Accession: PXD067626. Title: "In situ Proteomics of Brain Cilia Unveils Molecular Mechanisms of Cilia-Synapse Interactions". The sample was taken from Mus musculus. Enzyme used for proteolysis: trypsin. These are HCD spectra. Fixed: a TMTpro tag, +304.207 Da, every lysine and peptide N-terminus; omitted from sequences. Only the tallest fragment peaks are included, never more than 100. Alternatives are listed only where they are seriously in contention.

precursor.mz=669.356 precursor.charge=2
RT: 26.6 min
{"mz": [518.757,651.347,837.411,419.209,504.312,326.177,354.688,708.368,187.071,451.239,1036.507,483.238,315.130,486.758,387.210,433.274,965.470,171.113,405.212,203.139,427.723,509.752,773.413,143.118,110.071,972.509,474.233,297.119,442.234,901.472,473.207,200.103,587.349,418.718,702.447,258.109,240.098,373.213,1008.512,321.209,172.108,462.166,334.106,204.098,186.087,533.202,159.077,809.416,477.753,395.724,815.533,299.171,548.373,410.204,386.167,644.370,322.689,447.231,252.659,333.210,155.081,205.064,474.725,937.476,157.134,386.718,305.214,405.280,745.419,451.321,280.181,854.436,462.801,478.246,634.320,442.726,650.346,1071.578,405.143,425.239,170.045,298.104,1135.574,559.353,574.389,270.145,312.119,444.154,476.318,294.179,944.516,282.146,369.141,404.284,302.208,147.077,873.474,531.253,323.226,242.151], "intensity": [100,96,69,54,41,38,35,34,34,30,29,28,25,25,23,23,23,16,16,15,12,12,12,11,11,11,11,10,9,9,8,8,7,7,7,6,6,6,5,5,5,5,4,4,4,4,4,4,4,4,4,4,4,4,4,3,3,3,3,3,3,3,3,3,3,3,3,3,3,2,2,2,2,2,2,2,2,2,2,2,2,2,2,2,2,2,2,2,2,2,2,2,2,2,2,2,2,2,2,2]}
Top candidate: QAM[+15.9949]GEQAVAL (99%)
Modified residues: oxidation on M3
Molecular formula: C50[13C]7H97N13[15N]2O19S
Theoretical neutral mass: 1336.6981 Da
Matched intensity: 42%
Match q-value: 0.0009
Protein match: Propionyl-CoA carboxylase alpha chain, mitochondrial (Pcca, Q91ZA3)
Specificity: one end was not made by the enzyme
Stretches of unproven order: A9-L10
Explained peaks:
651.347  b3
837.411  b5
504.312  b2
708.368  b4
1036.507  b7
315.130  GEQ internal
433.274  b1
965.470  b6
203.139  y2
773.413  b5-CH4SO
972.509  b7-CH4SO
297.119  GEQ-H2O internal
901.472  b6-CH4SO
587.349  b3-CH4SO
1008.512  a7
462.166  M[+15.9949]GEQ internal
334.106  M[+15.9949]GE internal
809.416  a5
299.171  QAV internal
386.167  GEQA internal
644.370  b4-CH4SO
937.476  a6
305.214  tag ion
405.280  a1
634.320  b3-NH3
1071.578  b8-CH4SO
405.143  AM[+15.9949]GE internal
1135.574  b8
476.318  a2
302.208  y3
242.151  AVA internal